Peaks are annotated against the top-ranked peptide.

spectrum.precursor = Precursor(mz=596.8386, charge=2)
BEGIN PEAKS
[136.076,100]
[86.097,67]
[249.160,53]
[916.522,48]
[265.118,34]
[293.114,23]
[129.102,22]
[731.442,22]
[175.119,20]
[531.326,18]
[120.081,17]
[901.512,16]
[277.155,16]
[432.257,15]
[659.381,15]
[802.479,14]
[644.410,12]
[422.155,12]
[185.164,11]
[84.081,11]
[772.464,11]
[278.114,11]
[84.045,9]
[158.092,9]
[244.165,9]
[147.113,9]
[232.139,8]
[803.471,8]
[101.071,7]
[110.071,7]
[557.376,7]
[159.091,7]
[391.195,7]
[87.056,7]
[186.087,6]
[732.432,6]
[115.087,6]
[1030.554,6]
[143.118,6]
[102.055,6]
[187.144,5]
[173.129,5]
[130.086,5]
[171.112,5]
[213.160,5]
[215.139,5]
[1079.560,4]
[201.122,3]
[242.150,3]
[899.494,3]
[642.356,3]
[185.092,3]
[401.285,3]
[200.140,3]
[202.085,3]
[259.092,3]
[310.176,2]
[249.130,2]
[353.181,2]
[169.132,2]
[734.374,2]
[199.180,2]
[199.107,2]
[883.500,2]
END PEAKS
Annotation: y1 +R 175.119, y3 +LI 401.285, y5 +GV 557.376, y6 +S 644.410, y7 +S 731.442, y8 +A 802.479, y9 +N 916.522, b2 +IY 277.155, b3 +N 391.195, y1-NH3 158.092, y9-NH3 899.494, a2 249.160, int(VL-CO) 185.164, int(NA) 186.087, int(VL) 213.160, int(YN) 278.114, Imm-L/I 86.097, Imm-N 87.056, Imm-Y 136.076
Candidates, best first:
1. IYNASSGVLIR (confidence 99%)
Modified residues: none
Chemical formula: C53H89N15O16
Monoisotopic mass: 1191.6612 Da
Mass error: +1.2 ppm
Matched intensity: 54%
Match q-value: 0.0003
Observed mass: 1191.663 Da
Stretches of unproven order: I1-Y2, G7-V8

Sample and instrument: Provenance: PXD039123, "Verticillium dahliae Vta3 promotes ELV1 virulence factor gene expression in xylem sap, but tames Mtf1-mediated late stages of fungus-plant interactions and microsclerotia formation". The sample was obtained from Verticillium dahliae JR2. Proteins were digested with trypsin. MS used: Q Exactive HF. The peak lists were processed by MaxQuant, which moves fragments of known charge to their 1+ m/z.